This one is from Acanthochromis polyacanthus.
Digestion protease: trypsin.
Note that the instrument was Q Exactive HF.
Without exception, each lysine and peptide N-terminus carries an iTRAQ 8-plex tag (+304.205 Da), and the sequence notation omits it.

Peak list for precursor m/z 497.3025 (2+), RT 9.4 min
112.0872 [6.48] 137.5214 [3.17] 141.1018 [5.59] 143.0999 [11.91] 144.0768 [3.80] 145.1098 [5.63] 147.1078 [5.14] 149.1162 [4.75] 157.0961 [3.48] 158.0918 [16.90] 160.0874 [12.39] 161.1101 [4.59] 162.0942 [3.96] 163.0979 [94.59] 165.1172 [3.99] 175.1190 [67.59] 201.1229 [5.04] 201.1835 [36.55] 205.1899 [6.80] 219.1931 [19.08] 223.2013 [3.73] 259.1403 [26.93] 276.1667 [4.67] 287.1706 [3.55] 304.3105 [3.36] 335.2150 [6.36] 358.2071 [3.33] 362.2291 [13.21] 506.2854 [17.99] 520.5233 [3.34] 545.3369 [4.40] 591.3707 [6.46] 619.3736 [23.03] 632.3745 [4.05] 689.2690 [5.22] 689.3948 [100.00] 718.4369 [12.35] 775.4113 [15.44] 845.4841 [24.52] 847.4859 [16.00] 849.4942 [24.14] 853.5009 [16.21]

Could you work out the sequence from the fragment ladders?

Precursor at m/z 497.3025 and 2+, hence neutral mass 992.590 Da.

Here is the y series, read from the C-terminus and starting from water plus a proton (19.018):
y1 175.1190: +156.1012 = R
y2 276.1667: +101.0477 = T
y 545.3369: +269.1702 = a mass that would fit L/I + R
y 632.3745: +87.0376 = S
Mass difference, last y ion to MH+: 361.22 = G with the terminal +304.21

b series from the N-terminal end, starting value H+ (1.007):
b1 362.2291: +361.2218 = G with the terminal +304.21
b3 506.2854: +144.0563 = a mass that would fit G + S
b4 619.3736: +113.0882 = L/I
b5 718.4369: +99.0633 = V
Last b -> MH+ - H2O (whole peptide): 257.15 = a mass that would fit R + T

Given the precursor mass, the b ion at 506.2854 and the y ion at 545.3369 break bonds that are 57.02 apart: G

The assignment is GSGIVTR, and calculation gives its mass as 992.592 Da. These steps cannot tell L from I.

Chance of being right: 0.99
Peak identities:
112.0872 Imm-R-NH3
158.0918 y1-NH3
175.1190 y1
259.1403 y2-NH3
276.1667 y2
358.2071 y3-NH3
362.2291 b1
506.2854 b3
545.3369 y5
619.3736 b4
632.3745 y6
718.4369 b5